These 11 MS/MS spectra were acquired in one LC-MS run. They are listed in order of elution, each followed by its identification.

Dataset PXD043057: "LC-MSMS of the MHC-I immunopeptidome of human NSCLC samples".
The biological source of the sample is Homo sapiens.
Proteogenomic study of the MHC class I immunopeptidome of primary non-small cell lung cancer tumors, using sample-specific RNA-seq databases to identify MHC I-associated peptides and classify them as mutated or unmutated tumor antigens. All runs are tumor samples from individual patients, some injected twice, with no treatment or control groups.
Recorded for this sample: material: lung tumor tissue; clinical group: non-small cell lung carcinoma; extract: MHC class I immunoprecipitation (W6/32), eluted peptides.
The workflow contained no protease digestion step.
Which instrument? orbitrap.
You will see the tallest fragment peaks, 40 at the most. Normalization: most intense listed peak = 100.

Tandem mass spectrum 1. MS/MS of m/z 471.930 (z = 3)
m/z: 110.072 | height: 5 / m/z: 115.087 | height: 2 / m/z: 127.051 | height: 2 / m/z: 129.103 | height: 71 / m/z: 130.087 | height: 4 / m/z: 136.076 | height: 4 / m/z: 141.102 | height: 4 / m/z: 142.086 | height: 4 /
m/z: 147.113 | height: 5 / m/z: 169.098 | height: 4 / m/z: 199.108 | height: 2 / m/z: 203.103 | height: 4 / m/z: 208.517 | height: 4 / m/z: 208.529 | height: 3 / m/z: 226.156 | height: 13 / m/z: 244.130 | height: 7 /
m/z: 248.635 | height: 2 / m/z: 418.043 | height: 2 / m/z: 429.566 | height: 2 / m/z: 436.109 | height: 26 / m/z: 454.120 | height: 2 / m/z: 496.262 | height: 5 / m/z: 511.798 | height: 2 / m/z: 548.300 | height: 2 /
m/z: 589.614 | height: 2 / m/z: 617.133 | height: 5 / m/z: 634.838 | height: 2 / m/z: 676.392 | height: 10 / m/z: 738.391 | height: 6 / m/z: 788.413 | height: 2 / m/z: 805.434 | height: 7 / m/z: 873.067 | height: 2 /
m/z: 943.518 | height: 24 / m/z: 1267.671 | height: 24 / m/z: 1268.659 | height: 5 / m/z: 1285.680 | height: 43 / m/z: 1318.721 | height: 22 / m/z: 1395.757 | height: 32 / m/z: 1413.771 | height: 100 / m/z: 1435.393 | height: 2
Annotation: 1413.771 (p), 129.103 (y1-H2O), 1267.671 (b10), 676.392 (y5), 244.130 (y2-NH3), 805.434 (y6), 738.391 (b6), 110.072 (Imm-H), 496.262 (b4), 147.113 (y1), 130.087 (y1-NH3), 548.300 (y4), 788.413 (y6-NH3), 248.635 (b4^2+), 511.798 (b8^2+)
Putative peptide: TRHTLEKRMNK, 99%
Calculated mass: 1412.7671 Da
Bond coverage: 6 of 10

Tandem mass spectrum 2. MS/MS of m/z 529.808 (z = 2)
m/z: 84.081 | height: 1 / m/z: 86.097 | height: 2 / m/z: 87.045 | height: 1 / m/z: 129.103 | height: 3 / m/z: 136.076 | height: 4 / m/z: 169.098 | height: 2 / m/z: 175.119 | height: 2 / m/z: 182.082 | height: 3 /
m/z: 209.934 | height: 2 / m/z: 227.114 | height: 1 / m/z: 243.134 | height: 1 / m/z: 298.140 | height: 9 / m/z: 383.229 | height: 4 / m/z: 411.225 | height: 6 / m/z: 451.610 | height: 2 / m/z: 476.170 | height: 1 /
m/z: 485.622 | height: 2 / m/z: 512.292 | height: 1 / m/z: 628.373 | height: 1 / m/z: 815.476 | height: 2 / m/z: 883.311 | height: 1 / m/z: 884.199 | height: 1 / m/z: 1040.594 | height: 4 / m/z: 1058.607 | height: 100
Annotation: 1058.607 (p), 815.476 (y7), 86.097 (Imm-L/I), 175.119 (y1), 227.114 (b2-NH3), 628.373 (b6)
Putative peptide: SRTAVLQQR, 90%
Calculated mass: 1057.5992 Da
Bond coverage: 3 of 8

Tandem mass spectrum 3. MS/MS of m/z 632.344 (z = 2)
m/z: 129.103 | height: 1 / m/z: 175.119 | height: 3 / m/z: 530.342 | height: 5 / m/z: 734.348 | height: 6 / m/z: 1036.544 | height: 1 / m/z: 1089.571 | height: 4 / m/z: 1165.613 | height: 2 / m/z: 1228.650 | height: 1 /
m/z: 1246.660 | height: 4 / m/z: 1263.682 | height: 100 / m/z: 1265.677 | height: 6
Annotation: 1263.682 (p), 734.348 (b6), 530.342 (y5), 1089.571 (b10), 175.119 (y1), 1036.544 (y9)
Putative peptide: ARDLYDAGVKR, 90%
Calculated mass: 1262.6731 Da
Bond coverage: 3 of 10

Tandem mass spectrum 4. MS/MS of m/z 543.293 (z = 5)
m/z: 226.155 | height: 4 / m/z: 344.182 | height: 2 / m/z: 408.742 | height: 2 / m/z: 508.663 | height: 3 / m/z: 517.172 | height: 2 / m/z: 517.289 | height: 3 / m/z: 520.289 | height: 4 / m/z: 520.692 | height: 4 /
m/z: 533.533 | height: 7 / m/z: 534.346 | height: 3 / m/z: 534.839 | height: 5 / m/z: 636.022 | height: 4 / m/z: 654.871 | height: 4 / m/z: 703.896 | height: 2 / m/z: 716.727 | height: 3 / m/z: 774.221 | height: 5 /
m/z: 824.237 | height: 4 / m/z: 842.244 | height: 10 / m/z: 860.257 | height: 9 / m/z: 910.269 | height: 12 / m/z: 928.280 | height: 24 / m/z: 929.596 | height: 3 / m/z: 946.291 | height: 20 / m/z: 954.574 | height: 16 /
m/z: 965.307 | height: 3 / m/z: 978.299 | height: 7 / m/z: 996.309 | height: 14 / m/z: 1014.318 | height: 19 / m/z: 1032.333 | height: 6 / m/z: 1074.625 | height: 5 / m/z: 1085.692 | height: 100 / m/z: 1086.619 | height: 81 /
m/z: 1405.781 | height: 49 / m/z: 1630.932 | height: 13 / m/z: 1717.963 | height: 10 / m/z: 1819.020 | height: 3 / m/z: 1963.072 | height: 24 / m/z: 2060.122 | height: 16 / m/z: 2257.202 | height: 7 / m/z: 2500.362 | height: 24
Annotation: 1405.781 (y11), 1963.072 (y17), 2500.362 (y22), 2060.122 (y18), 1630.932 (y13), 1717.963 (y14), 2257.202 (y20-H2O), 1074.625 (y8), 520.289 (y23^5+), 654.871 (y10^2+), 636.022 (y16^3+), 1819.020 (y15)
Putative peptide: DPPKQSPGSTSPKPPHTLSRKQWR, 90%
Calculated mass: 2711.4256 Da
Bond coverage: 11 of 23

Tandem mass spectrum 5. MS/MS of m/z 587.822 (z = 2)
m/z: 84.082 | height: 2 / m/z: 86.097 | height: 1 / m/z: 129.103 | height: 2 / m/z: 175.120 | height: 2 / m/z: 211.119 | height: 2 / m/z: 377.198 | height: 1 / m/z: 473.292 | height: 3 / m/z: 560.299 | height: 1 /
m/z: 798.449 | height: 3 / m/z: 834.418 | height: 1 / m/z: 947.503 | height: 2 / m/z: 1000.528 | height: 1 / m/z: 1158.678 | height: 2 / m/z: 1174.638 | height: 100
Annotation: 1174.638 (p), 798.449 (b7), 947.503 (y8), 175.120 (y1), 211.119 (b2-NH3), 834.418 (y7), 377.198 (y3), 1000.528 (b9), 86.097 (Imm-L/I)
Putative peptide: ARISQLEMAR, 90%
Calculated mass: 1173.6288 Da
Bond coverage: 4 of 9

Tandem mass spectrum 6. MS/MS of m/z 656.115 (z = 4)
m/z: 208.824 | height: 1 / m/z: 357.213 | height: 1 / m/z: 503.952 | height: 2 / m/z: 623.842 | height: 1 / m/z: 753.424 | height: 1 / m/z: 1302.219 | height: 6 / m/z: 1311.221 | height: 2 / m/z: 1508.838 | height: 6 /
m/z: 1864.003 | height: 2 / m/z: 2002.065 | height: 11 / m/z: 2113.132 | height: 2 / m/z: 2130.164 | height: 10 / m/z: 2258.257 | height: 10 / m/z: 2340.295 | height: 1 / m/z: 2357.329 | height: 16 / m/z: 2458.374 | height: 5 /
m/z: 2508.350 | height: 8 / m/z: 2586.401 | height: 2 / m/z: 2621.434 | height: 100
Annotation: 2621.434 (p), 2357.329 (y20), 2002.065 (y17), 2258.257 (y19), 2130.164 (y18), 1508.838 (y13), 2458.374 (y21), 2113.132 (y18-NH3), 1311.221 (p^2+), 2340.295 (y20-NH3), 753.424 (y19^3+)
Putative peptide: YTVKKHLQDLSGRISRARHNEL, 90%
Calculated mass: 2620.4310 Da
Bond coverage: 6 of 21

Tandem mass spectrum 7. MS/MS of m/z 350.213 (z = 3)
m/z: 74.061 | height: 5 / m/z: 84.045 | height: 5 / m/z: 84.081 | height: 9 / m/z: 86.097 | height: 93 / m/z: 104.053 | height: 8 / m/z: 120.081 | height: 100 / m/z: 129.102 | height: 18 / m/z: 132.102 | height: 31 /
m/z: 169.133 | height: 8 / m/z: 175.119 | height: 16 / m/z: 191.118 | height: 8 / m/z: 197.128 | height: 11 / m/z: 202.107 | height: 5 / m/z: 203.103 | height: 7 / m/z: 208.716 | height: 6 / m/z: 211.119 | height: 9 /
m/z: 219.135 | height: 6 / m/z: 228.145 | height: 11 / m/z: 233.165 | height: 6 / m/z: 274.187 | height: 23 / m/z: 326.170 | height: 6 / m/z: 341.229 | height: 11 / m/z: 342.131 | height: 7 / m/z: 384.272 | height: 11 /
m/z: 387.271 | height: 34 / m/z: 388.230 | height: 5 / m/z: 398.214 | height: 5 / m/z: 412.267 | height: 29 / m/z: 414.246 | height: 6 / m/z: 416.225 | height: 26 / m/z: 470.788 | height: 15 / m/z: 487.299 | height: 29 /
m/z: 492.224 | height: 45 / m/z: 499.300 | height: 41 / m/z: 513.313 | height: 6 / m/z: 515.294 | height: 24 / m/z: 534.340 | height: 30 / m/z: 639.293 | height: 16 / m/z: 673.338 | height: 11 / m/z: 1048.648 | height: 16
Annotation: 120.081 (Imm-F), 86.097 (Imm-L/I), 387.271 (y3), 534.340 (y4), 487.299 (a5), 416.225 (b4), 515.294 (b5), 274.187 (y2), 175.119 (y1), 228.145 (b2), 211.119 (b2-NH3), 74.061 (Imm-T), 398.214 (b4-H2O), 388.230 (b7^2+)
Putative peptide: ARTSVFLVR, 99%
Calculated mass: 1047.6189 Da
Bond coverage: 6 of 8

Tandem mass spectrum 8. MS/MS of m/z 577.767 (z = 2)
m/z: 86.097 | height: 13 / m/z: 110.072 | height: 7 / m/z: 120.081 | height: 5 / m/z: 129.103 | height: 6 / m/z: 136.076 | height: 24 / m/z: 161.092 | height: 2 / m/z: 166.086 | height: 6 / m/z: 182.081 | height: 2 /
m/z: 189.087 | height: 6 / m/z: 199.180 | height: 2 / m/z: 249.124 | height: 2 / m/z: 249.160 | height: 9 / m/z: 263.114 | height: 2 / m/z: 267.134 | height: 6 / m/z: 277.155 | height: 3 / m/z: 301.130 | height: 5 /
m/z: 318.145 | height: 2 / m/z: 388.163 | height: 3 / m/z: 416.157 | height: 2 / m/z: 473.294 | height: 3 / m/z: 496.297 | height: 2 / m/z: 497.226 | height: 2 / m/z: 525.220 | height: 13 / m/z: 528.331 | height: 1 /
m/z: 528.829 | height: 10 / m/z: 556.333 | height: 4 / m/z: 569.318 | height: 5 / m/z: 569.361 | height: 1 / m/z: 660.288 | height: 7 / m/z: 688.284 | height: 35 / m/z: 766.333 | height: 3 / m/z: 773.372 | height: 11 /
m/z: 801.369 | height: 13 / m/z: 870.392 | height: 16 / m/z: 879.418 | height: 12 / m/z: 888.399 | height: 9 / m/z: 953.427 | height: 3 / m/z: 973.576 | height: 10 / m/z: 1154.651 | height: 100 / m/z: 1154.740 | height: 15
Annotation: 688.284 (b5), 136.076 (Imm-Y), 870.392 (b7-H2O), 525.220 (b4), 86.097 (Imm-L/I), 801.369 (b6), 773.372 (a6), 249.160 (int(YI-CO)), 888.399 (b7), 660.288 (a5), 110.072 (Imm-H), 267.134 (y2), 189.087 (int(ST)), 166.086 (y1), 120.081 (Imm-F), 301.130 (b2), 277.155 (int(YI)), 388.163 (b3), 263.114 (b4^2+), 249.124 (y2-H2O), 497.226 (a4), 161.092 (int(ST-CO))
Putative peptide: HYSHYISTF, 99%
Calculated mass: 1153.5193 Da
Bond coverage: 7 of 8

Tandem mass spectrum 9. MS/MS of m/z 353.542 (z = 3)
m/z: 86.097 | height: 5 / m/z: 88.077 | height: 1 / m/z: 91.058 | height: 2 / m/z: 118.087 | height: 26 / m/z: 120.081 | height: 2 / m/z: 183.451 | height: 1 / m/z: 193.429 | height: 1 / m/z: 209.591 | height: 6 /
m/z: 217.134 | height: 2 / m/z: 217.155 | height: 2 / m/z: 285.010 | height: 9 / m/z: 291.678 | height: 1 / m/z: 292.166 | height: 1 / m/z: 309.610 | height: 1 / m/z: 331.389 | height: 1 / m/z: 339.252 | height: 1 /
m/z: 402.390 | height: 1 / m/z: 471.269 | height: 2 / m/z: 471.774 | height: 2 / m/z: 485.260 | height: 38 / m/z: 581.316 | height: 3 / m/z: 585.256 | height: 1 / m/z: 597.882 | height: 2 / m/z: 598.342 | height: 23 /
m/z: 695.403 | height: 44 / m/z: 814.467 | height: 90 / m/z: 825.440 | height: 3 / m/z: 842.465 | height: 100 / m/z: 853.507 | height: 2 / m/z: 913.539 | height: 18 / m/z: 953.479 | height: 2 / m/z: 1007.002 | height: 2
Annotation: 842.465 (b7), 814.467 (a7), 695.403 (b6), 485.260 (b4), 118.087 (y1), 598.342 (b5), 86.097 (Imm-L/I), 825.440 (b7-NH3), 581.316 (b5-NH3), 120.081 (Imm-F), 471.269 (b8^2+), 217.155 (y2)
Putative peptide: RRGDLPFVV, 99%
Calculated mass: 1057.6033 Da
Bond coverage: 5 of 8

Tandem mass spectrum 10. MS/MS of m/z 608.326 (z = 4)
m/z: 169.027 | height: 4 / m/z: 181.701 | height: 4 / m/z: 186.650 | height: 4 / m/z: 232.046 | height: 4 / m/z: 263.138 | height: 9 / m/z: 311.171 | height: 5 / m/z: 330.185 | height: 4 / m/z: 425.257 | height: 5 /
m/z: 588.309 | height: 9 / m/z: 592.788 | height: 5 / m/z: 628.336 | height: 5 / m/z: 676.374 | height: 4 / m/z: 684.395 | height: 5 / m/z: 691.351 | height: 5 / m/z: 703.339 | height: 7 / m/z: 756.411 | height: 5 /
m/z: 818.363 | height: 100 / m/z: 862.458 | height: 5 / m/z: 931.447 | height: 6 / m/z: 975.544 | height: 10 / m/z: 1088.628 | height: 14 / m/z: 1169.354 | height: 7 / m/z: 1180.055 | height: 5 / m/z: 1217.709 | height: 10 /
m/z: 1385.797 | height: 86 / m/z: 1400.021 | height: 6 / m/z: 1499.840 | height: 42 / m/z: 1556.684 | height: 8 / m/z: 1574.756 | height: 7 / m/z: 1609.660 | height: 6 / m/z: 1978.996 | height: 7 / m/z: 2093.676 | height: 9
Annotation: 818.363 (b8), 1385.797 (y12), 1499.840 (y13), 1088.628 (y9), 975.544 (y8), 588.309 (b6), 703.339 (b7), 931.447 (b9), 862.458 (y7), 684.395 (y12-H2O^2+)
Putative peptide: SSRSGLDDINPTVLLKERSTEL, 90%
Calculated mass: 2429.2762 Da
Bond coverage: 8 of 21

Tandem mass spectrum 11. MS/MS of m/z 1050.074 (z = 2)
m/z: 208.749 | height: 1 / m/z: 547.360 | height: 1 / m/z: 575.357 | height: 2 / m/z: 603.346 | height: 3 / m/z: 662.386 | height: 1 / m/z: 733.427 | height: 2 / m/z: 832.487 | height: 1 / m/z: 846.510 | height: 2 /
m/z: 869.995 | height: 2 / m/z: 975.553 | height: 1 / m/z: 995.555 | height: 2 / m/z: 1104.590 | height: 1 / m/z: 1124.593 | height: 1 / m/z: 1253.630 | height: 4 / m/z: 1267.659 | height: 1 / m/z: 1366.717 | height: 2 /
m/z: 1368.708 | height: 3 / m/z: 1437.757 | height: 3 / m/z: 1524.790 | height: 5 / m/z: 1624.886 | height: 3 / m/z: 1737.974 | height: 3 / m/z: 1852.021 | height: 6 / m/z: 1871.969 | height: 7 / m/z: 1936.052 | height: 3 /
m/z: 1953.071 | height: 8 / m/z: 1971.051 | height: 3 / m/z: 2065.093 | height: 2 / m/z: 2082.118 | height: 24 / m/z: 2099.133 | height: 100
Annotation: 2099.133 (p), 1953.071 (b17), 1871.969 (y16), 1852.021 (b16), 1524.790 (y13), 1253.630 (y10), 1437.757 (y12), 1624.886 (b14), 603.346 (y5), 1737.974 (b15), 1368.708 (b12), 1971.051 (y17), 1936.052 (b17-NH3), 995.555 (y8), 846.510 (b8), 1366.717 (y11), 575.357 (b5), 733.427 (b7), 1124.593 (y9), 1104.590 (b10), 832.487 (y7), 1267.659 (b11), 547.360 (a5), 662.386 (b6), 975.553 (b9)
Putative peptide: KVSFLSALEEYTKKLNTQ, 99%
Calculated mass: 2098.1310 Da
Bond coverage: 15 of 17